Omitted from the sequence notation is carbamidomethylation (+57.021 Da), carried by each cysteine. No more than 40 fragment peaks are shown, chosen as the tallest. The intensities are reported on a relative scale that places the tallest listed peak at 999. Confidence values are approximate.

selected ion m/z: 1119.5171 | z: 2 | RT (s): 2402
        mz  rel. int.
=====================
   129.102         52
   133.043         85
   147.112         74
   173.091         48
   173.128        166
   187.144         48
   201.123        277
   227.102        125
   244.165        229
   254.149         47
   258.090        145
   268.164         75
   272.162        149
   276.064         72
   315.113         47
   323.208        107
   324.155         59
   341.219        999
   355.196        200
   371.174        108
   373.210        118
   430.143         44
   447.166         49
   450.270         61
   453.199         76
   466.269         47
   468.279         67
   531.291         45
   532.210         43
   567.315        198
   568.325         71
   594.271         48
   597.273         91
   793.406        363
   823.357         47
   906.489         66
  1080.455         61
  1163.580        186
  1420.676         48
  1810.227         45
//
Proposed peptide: SLATLCDGPCPCLPEPEPPK (firm, 99%)
Mods: only the fixed ones
Chemical formula: C95H152N24O32S3
Explained intensity: 86%
Bond coverage: 11 of 19
Neutral mass: 2237.020 Da
Residues whose order the peaks leave open: S1-L2, L5-G8, P9-C10, P11-C12, P14-E15, P16-E17
Peaks accounted for:
147.11  y(1)
244.17  y(2)
341.22  y(3)
567.32  y(5)
793.41  y(7)
906.49  y(8)
1163.58  y(10)
1420.68  y(12)
201.12  b(2)
272.16  b(3)
373.21  b(4)
129.10  y(1)-H2O
323.21  y(3)-H2O
254.15  b(3)-H2O
355.20  b(4)-H2O
468.28  b(5)-H2O
173.13  a(2)
173.09  internal AT
227.10  internal PE
258.09  internal PC
276.06  internal CD
315.11  internal GPC
324.16  internal PEP
371.17  internal PCL
453.20  internal PEPE
597.27  internal PCLPE
133.04  imm. C(cam)

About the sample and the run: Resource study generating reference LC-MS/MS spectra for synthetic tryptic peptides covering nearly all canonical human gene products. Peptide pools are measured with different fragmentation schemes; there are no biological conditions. Recorded for this sample: run type: standard. Fragmentation was done with HCD. These are synthetic peptides, not a digest.